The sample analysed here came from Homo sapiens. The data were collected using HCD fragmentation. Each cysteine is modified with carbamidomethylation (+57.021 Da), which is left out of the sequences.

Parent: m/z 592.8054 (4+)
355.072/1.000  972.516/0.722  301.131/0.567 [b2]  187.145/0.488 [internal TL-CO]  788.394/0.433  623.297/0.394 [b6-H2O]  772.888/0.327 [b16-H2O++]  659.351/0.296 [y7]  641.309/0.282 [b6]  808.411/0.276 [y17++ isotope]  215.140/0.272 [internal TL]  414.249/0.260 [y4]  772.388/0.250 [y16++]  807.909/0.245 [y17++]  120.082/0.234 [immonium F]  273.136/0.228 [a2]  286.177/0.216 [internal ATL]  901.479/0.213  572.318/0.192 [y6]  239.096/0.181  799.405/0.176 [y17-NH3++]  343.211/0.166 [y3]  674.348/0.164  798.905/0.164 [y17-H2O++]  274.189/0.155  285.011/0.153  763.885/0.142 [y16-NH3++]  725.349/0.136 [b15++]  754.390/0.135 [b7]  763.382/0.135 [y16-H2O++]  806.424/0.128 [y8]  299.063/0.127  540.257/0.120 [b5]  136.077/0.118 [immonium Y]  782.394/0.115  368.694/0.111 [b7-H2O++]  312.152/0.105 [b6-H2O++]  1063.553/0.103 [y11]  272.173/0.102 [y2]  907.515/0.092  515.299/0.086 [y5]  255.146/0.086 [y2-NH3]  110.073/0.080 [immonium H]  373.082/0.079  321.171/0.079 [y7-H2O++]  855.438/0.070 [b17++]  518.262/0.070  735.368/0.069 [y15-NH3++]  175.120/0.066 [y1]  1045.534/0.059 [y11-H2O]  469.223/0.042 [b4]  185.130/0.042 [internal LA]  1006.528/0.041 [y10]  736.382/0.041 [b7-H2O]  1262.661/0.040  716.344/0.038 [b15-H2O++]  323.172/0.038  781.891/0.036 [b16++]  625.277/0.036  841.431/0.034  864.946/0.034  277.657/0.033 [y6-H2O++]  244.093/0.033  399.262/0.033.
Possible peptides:
- HYPAATLAGAQSHGSIFSGTAAPR, 0.99
PTMs: none
Elemental formula: C104H158N32O32
Calculated mass: 2367.1720 Da
Matched intensity: 66%
Source protein: Neurogenic differentiation factor 1 (NEUROD1, Q13562)
Protein's organism: Homo sapiens
Order not shown by the fragments: H1-Y2, P3-A4, G9-H13